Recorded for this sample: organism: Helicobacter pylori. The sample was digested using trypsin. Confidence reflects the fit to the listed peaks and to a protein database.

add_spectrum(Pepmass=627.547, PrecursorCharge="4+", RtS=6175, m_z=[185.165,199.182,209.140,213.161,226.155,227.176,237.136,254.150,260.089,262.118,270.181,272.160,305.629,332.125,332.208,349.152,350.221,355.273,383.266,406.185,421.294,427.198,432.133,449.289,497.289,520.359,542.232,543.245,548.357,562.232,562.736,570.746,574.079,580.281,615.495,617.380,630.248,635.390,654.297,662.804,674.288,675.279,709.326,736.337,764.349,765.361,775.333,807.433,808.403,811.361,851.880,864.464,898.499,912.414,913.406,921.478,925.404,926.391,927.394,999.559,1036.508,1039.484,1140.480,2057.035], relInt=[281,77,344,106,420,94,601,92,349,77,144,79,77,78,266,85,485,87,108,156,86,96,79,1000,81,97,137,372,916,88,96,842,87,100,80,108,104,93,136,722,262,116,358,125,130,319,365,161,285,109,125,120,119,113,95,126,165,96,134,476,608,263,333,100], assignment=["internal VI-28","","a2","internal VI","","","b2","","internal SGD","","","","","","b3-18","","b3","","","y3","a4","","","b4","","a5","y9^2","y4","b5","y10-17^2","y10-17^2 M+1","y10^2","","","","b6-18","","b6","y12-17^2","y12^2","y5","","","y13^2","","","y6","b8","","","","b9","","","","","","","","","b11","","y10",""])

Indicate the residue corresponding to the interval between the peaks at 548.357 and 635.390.
Gap: 87.033 | Match: serine (S) | Residue mass: 87.032

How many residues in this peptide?
Peptide length = 24 residues.

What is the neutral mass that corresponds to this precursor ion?
2506.159 Da. Working: subtract the proton mass 1.00728 from the m/z, then multiply by 4.

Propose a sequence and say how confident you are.
* HVIVVSGDGDGFAIGGNHTMHAC(cam)R: 0.98

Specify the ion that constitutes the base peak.
mz=449.289; ion=b4; description=the first 4 residues (HVIV), charge 1+

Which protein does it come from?
OorB subunit of 2-oxoglutarate:acceptor oxidoreductase (oorB, O68229, Helicobacter pylori), residues 88 to 111 (other genes whose proteins hold it: 12).